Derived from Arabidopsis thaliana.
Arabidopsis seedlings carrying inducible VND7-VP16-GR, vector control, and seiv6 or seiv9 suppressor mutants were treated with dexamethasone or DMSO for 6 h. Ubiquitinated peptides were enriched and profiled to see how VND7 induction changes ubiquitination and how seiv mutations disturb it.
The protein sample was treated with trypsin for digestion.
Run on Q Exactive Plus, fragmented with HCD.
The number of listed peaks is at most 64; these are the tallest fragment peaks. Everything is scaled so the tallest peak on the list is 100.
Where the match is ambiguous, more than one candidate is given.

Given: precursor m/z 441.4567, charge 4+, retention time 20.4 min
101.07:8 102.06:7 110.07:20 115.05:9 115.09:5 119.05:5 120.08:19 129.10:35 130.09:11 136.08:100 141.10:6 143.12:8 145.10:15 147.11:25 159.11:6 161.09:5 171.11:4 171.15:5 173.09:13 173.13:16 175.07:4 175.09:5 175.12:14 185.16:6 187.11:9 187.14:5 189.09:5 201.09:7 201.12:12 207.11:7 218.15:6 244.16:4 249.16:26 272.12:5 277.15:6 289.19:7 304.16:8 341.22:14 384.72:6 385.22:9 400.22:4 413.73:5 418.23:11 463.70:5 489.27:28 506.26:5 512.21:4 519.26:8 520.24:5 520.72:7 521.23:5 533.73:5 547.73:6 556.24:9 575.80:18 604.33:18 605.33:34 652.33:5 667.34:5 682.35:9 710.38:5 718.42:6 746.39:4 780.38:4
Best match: SDSK(gg)HDAANAYAEAAK
Confidence in the match: 99%
Calculated mass: 1761.7918 Da | Intensity explained: 47% | Bond coverage: 8 of 15 | Measured neutral mass: 1761.798 Da | Residues whose order the peaks leave open: S1-A8
Labelled peaks:
- imm E, 102.06
- imm H, 110.07
- y(1)-18, 129.10
- y(1)-17, 130.09
- imm Y, 136.08
- y(3)^2, 145.10
- y(1), 147.11
- a(2), 175.07
- y(2)-17, 201.12
- y(2), 218.15
- AEA internal, 272.12
- y(3), 289.19
- y(4)-18, 400.22
- y(4), 418.23
- b(8)^2, 463.70
- y(5), 489.27
- b(9)-17^2, 512.21
- b(9)^2, 520.72
- b(10)-17^2, 547.73
- b(10)^2, 556.24
- y(6), 652.33